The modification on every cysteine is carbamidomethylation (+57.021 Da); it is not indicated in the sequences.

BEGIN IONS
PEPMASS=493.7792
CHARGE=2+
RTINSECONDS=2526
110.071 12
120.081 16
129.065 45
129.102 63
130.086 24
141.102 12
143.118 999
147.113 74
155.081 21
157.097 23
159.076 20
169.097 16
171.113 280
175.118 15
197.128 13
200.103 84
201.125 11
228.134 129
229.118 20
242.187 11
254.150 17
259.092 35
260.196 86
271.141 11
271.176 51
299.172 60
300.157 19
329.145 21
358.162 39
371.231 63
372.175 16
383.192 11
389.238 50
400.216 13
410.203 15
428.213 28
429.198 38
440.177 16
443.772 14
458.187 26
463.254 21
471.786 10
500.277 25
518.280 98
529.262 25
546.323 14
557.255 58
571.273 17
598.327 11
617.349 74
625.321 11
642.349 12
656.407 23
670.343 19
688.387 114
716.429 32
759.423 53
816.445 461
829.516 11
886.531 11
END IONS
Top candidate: AVGAAVEELK
ID confidence: secure
Modified residues: none
Calculated monoisotopic mass: 985.5444 Da
Share of listed intensity explained: 84%
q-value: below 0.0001
Residues whose order the peaks leave open: A1-V2
Ions assigned: 143.118 a2+; 816.445 y8+; 171.113 b2+; 228.134 b3+; 688.387 y6+; 518.280 y4+; 260.196 y2+; 200.103 internal GAA; 617.349 y5+; 147.113 y1+; 129.102 y1-H2O+; 371.231 y3-H2O+; 299.172 b4+; 759.423 y7+; 271.176 a4+; 389.238 y3+; 129.065 internal GA; 358.162 internal VEE; 429.198 internal AVEE; 259.092 internal EE; 130.086 y1-NH3+; 157.097 internal VG; 229.118 internal VE; 300.157 internal AVE; 372.175 internal EEL; 400.216 y8-NH3++; 242.187 y2-H2O+; 201.125 internal VE-CO

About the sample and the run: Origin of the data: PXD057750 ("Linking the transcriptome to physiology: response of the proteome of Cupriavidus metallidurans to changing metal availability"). In terms of species, the sample is from Cupriavidus metallidurans CH34. Cleavage enzyme: trypsin. The spectra come from Orbitrap Exploris 480, and fragmentation was by HCD.